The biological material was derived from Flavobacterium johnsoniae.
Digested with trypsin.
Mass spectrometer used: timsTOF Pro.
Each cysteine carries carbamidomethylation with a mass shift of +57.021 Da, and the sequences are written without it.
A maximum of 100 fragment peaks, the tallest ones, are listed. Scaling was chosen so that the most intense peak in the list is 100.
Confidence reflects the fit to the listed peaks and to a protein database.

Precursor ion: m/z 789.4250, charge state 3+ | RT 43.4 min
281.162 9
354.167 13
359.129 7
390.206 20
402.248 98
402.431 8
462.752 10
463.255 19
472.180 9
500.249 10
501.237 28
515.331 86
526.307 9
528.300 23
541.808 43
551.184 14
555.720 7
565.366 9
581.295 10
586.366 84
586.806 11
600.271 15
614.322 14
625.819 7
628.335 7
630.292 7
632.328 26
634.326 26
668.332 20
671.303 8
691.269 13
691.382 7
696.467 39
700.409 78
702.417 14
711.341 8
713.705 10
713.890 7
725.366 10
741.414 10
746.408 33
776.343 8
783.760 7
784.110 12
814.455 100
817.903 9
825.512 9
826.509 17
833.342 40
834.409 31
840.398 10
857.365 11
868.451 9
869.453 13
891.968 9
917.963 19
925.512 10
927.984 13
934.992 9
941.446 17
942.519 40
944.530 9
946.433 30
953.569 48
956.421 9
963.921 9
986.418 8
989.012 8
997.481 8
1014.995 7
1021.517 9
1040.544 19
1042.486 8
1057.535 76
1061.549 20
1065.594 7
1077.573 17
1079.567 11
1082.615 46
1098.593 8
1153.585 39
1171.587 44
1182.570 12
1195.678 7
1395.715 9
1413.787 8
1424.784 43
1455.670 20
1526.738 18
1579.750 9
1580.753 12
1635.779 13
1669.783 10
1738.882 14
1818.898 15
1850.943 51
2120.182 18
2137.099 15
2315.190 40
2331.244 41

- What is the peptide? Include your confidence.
  IVLKEIEQELNDQNNAINIR
Est. probability: 99%

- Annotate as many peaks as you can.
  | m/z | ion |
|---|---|
| 402.25 | y3 |
| 463.26 | y8-NH3^2 |
| 472.18 | int. NDQN |
| 515.33 | y4 |
| 541.81 | b9^2 |
| 565.37 | b5-H2O |
| 586.37 | y5 |
| 634.33 | y11-NH3^2 |
| 696.47 | b6 |
| 700.41 | y6 |
| 783.76 | parent-NH3^3 |
| 814.46 | y7 |
| 825.51 | b7 |
| 917.96 | b16-NH3^2 |
| 942.52 | y8 |
| 953.57 | b8 |
| 1057.54 | y9 |
| 1065.59 | b9-NH3 |
| 1077.57 | y18^2 |
| 1082.62 | b9 |
| 1153.59 | y10-H2O |
| 1171.59 | y10 |
| 1195.68 | b10 |
| 1395.72 | y12-H2O |
| 1424.78 | b12 |
| 2137.10 | y18-NH3 |

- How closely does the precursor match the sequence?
  The error is -2.9 ppm relative to the theoretical m/z of 789.4273.

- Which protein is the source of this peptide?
  MscS Mechanosensitive ion channel (Fjoh_2049, A5FI89), residues 110 to 129.

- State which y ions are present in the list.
  y3, y4, y5, y6, y7, y8, y9, y10 and y18.

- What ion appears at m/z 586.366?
  Ion: y5. m/z: 586.366. Corresponds to the last 5 residues (AINIR), charge 1+.